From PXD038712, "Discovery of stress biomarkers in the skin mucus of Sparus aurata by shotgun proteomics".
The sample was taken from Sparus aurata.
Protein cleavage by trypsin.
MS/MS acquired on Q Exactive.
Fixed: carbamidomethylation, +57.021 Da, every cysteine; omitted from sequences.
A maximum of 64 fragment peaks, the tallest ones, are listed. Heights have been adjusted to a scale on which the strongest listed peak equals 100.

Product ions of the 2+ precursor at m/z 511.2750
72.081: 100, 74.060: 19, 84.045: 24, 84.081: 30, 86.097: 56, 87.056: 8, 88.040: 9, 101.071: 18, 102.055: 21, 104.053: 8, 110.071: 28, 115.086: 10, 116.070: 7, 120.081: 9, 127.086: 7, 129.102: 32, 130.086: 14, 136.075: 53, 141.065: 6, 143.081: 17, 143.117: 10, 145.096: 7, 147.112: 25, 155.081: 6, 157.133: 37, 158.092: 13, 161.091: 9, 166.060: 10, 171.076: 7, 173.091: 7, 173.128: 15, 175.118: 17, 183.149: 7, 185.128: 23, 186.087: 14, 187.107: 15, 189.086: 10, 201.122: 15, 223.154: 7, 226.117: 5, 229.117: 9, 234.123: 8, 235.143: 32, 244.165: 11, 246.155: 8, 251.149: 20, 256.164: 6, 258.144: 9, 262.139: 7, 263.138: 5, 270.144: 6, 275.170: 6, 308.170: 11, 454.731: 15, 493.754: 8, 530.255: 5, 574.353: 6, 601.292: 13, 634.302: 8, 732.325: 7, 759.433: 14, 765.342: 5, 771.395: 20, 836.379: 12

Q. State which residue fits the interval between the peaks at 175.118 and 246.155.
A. Subtraction gives 71.037, which matches the residue mass of alanine (A) (71.037).

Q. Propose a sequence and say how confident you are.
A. {"LHGLPEEAR": "99%"}

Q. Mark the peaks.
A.
imm. E-H2O: 84.045
imm. L/I: 86.097
imm. E: 102.055
imm. H: 110.071
y1-NH3: 158.092
y1: 175.118
a2: 223.154
y2: 246.155
b2: 251.149
b3: 308.170
y8^2: 454.731
y5: 601.292
y7: 771.395

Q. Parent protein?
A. Apoptotic protease-activating factor 1 (APAF1, A0A671VQ00), residues 307 to 315.